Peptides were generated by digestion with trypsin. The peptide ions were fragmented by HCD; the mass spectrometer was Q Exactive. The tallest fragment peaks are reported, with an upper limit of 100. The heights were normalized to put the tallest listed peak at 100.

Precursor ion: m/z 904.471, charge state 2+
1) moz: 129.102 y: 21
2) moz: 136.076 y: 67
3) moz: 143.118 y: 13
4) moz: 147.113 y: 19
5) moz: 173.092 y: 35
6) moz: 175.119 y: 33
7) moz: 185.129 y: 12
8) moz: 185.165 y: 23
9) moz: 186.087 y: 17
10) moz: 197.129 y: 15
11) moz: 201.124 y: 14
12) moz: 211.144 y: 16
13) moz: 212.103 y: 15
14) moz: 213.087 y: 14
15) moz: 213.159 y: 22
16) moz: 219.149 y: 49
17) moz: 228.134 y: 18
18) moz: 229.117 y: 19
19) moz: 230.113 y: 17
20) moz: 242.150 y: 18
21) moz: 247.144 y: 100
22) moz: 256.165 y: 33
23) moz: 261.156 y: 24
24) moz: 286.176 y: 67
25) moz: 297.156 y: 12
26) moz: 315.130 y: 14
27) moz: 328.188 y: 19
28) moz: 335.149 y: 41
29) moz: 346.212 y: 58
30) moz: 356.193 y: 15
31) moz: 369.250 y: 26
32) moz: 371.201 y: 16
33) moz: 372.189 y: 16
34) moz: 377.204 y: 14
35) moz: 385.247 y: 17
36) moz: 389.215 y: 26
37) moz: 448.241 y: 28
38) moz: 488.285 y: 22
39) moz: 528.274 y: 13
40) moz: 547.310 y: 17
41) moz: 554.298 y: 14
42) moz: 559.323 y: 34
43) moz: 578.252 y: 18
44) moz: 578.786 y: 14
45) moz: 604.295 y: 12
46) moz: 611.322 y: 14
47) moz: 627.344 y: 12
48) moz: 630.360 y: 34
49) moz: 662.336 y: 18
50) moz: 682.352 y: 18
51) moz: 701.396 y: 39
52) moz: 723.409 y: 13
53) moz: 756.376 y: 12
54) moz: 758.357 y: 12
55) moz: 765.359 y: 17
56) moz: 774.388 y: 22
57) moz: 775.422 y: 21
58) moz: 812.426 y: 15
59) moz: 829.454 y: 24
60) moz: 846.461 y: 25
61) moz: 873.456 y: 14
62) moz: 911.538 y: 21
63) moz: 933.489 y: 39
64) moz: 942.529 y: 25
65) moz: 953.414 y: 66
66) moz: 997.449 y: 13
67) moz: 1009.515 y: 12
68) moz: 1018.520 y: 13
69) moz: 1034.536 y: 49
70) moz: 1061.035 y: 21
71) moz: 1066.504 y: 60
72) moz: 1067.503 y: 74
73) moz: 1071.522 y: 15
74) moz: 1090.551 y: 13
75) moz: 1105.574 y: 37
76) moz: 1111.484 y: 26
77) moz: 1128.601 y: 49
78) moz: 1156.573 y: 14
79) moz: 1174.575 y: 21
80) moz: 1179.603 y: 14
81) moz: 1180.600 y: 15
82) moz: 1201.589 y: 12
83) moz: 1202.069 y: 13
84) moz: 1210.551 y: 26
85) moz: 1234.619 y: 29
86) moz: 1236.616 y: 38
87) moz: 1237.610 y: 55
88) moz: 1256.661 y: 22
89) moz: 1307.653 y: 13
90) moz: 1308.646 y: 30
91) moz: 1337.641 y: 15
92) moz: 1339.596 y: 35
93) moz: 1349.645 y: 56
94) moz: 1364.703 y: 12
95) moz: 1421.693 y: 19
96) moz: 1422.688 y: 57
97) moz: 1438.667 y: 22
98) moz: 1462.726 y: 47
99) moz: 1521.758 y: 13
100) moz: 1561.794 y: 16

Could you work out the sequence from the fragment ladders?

The neutral mass is 1806.927 Da for the 2+ precursor at m/z 904.471.

We read the y series from the C-terminus, starting from water plus a proton (19.018):
y1 147.113: +128.095 = K
y3 377.204: +230.091 = a gap that may be E + T, or M + V (this step gives no order)
y4 448.241: +71.037 = A
y5 547.310: +99.069 = V
y6 662.336: +115.026 = D
y7 775.422: +113.086 = L/I
y8 846.461: +71.039 = A
y9 933.489: +87.028 = S
y10 1034.536: +101.047 = T
y11 1105.574: +71.038 = A
y12 1234.619: +129.045 = E
y13 1349.645: +115.026 = D
y14 1462.726: +113.081 = L/I
y15 1561.794: +99.068 = V
The whole peptide (MH+) lies 246.14 above the last y ion, matching a gap that may be F + V (this step gives no order)

Take a proton (1.007) as the start and read the b series from the N-terminus:
b2 247.144: +246.137 = a gap that may be F + V (this step gives no order)
b3 346.212: +99.068 = V

Reading, N- to C-terminus: <gap 246.137>VLDEATSALDVA<gap 230.091>K (unresolved stretches are given as masses). Each L may be isoleucine.

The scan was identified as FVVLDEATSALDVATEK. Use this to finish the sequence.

The gap of 246.137 is FV, calculated 246.137.
The gap of 230.091 is TE, calculated 230.090.
Calculated mass 1806.925 Da; observed 1806.927 Da.

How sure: very high
Assignments:
y1 147.113
y3 377.204
y4 448.241
y5 547.310
y6 662.336
y7 775.422
y8 846.461
y9 933.489
y10 1034.536
y11 1105.574
y12 1234.619
y13 1349.645
y14 1462.726
y15 1561.794
b2 247.144
b3 346.212
y1-H2O 129.102
b11-H2O 1128.601
a2 219.149
internal VLD 328.188